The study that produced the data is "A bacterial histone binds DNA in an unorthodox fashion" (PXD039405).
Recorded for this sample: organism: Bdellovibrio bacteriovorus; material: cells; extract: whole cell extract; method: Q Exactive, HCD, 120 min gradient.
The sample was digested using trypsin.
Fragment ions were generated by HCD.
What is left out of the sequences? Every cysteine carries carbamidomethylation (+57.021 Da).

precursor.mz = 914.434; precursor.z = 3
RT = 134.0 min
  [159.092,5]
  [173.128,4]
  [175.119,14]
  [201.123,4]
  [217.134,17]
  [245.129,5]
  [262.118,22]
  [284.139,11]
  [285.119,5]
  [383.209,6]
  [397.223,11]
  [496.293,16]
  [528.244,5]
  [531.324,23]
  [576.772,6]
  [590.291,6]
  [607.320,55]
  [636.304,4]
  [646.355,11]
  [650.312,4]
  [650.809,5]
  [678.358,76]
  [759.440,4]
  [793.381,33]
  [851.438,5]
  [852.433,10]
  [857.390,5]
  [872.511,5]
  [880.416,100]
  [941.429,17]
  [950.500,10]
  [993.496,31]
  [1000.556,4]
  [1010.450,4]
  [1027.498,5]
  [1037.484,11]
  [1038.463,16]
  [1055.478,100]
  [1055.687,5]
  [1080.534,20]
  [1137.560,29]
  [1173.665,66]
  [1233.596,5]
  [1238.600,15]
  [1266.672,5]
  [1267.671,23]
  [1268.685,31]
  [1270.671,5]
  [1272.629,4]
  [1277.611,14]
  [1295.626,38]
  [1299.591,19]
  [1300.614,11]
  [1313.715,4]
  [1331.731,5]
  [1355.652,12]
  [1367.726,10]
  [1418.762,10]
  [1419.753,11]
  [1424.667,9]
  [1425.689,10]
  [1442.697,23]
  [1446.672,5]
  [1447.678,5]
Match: LPWVSQDDNPFFGTGSISDAPYTAR, probability 99%
Modifications: none
Formula: C124H177N31O40
Matched intensity: 67%
Bonds covered: 15 of 24
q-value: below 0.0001
Taxon: Bdellovibrio bacteriovorus
Neutral mass: 2740.280 Da
Stretches of unproven order: L1-W3, S5-D8, P10-F11, P21-A24
Fragment assignments: Imm-W = 159.09, SI-CO internal = 173.13, y1 = 175.12, SI internal = 201.12, PF-CO internal = 217.13, PF internal = 245.13, PW internal = 284.14, PWV internal = 383.21, b3 = 397.22, b4 = 496.29, y5-NH3 = 590.29, y5 = 607.32, y6 = 678.36, y7 = 793.38, y8 = 880.42, b8 = 941.43, y9 = 993.50, b9-H2O = 1037.48, b9-NH3 = 1038.46, b9 = 1055.48, y10 = 1080.53, y11 = 1137.56, y12 = 1238.60, y13-H2O = 1277.61, y13 = 1295.63, b11 = 1299.59, y14-H2O = 1424.67, y14 = 1442.70, b12 = 1446.67, b12 13C = 1447.68